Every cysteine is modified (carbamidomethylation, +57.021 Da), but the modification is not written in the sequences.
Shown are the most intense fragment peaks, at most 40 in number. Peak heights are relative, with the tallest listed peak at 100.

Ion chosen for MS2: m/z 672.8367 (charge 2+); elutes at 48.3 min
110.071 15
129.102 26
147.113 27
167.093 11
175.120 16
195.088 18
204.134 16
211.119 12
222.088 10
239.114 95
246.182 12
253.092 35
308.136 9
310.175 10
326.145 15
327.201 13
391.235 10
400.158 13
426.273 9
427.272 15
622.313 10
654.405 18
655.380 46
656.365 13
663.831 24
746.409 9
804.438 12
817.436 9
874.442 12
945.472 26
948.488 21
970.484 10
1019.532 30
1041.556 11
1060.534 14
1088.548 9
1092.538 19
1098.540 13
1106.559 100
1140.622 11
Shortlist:
1) THSAGSGPFTLNR, very high
Modified residues: none | Formula: C57H89N19O19 | Precursor error: +0.5 ppm | Explained intensity: 47% | Bond coverage: 6 of 12 | Measured neutral mass: 1343.659 Da | Stretches of unproven order: G5-S6, G7-N12
Assignments:
- immonium H, 110.07
- y1, 175.12
- a2, 211.12
- b2, 239.11
- b3-H2O, 308.14
- b3, 326.15
- y12 2+, 622.31
- p-H2O 2+, 663.83
- y7, 804.44
- y8-NH3, 874.44
- y9, 948.49
- y10, 1019.53
- y11-H2O, 1088.55
- y11, 1106.56

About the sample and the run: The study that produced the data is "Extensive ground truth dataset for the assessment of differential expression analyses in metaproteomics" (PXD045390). The enzyme used for digestion was trypsin. Spectra were recorded on Orbitrap Exploris 480 using HCD fragmentation.